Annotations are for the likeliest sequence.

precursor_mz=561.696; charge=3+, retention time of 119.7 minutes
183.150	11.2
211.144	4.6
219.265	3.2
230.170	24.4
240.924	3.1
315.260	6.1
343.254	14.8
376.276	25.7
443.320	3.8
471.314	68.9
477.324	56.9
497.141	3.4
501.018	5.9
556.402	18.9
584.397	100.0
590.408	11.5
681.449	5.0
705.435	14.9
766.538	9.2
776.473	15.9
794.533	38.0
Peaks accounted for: 376.276 y1, 477.324 y2, 590.408 y3, 705.435 y4, 776.473 y5, 343.254 b1, 471.314 b2, 584.397 b3, 681.449 b4, 794.533 b5, 315.260 a1, 443.320 a2, 556.402 a3, 766.538 a5, 183.150 int. IP-CO, 211.144 int. IP, 230.170 whole tag
Ranked matches:
1) (+229.16)-IQIPLLADLTK(+229.16) - 0.99
Modifications: a TMT 6/10/11-plex tag on the N-terminus and a TMT 6/10/11-plex tag on K11
Bonds covered: 10 of 10
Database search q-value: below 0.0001
Protein match: Thioredoxin-dependent peroxide reductase, mitochondrial (prdx3, Q5BJB9)
Neutral mass: 1682.066 Da

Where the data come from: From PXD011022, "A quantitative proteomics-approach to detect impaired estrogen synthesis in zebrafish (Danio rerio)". This one is from Danio rerio. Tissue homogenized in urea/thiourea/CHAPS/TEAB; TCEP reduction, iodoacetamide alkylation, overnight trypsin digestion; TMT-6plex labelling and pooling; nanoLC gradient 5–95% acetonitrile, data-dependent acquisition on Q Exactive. Sample details: material: testis; time: 21 days exposure. Proteolytic enzyme: trypsin. Mass spectrometer: Q Exactive.